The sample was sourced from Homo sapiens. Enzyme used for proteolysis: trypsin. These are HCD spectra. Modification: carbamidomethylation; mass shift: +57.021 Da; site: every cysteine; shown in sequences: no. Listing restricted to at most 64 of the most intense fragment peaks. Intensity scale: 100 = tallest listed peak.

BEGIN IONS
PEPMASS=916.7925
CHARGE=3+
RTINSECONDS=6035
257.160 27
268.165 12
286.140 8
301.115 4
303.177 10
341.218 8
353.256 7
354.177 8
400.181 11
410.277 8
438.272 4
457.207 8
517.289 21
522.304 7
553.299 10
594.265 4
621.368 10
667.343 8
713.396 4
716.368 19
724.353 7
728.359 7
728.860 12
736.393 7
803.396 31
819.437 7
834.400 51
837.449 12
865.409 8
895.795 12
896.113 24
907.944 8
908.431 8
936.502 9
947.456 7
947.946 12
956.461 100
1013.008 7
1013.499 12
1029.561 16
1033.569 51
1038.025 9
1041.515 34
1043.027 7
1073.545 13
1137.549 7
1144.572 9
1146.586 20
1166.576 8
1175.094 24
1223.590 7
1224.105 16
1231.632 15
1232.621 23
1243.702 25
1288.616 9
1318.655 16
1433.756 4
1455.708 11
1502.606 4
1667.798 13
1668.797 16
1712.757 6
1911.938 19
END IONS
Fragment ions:
internal-GPI	268.165
y2	303.177
b5	400.181
b6	457.207
internal-PFPDH	594.265
b8	667.343
y6	716.368
b9	724.353
y13++	728.359
y13++ 13C	728.860
y7	803.396
b10-H2O	819.437
y15++	834.400
b10	837.449
y16++	907.944
y17-H2O++	947.456
y17-NH3++	947.946
y17++	956.461
y18++	1013.008
y9	1029.561
y19++	1041.515
y21++	1146.586
y22-NH3++	1166.576
y22++	1175.094
b25++	1223.590
y23-NH3++	1224.105
y11	1231.632
y23++	1232.621
y12	1318.655
y13	1455.708
y15	1667.798
y15 13C	1668.797
y17	1911.938
Proposed peptides:
1. AGGVDGPIGIPFPDHSSDILSGLNEQR: high, 99%
Chemical formula: C119H186N34O41
Protein: Zinc finger and BTB domain-containing protein 7A (ZBTB7A, O95365)
Residues: 2-28
Protein's organism: Homo sapiens
Order taken from the database: A1-V4, P7-I8, P13-D14, S17-D18, G22-E25, Q26-R27
Looks chimeric with: GLEDGEAGEEEEKEPLPSLDVFLSR, 3+, precursor 915.78. Ions: y4 522.304, y5 621.368, y6 736.393, y9 1033.569, y11 1243.702, b14 1502.606, b16 1712.757